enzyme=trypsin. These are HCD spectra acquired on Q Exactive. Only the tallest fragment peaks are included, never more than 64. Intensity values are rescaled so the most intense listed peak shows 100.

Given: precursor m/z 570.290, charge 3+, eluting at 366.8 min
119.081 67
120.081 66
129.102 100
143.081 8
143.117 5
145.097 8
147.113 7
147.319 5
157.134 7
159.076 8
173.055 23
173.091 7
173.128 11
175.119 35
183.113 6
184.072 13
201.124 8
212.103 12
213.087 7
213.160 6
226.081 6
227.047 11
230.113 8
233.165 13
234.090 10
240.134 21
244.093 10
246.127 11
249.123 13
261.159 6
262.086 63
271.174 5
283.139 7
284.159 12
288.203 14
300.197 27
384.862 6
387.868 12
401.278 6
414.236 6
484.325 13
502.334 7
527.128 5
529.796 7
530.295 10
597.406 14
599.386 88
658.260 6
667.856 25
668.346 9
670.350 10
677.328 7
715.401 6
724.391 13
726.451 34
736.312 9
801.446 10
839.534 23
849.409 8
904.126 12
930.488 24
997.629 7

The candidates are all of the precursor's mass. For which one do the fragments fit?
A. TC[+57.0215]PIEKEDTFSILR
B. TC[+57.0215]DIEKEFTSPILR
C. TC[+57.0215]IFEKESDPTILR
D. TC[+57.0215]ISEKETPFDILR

C, which is TC[+57.0215]IFEKESDPTILR. Number of matched b and y ions: 4 for A, 4 for B, 11 for C and 5 for D.

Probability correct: 99%
Labelled peaks: 175.12 = y1 +R | 288.20 = y2 +L | 502.33 = y4 +TI | 599.39 = y5 +P | 300.20 = y5²⁺ | 801.45 = y7 +SD | 930.49 = y8 +E | 529.80 = y9²⁺ +K | 667.86 = y11²⁺ +FE | 724.39 = y12²⁺ +I | 262.09 = b2 +TC[+57.0215] | 271.17 = y2-NH3 | 484.33 = y4-H2O | 234.09 = a2 | 213.09 = int(DP) | 233.17 = int(IF-CO) | 261.16 = int(IF) | 120.08 = F immonium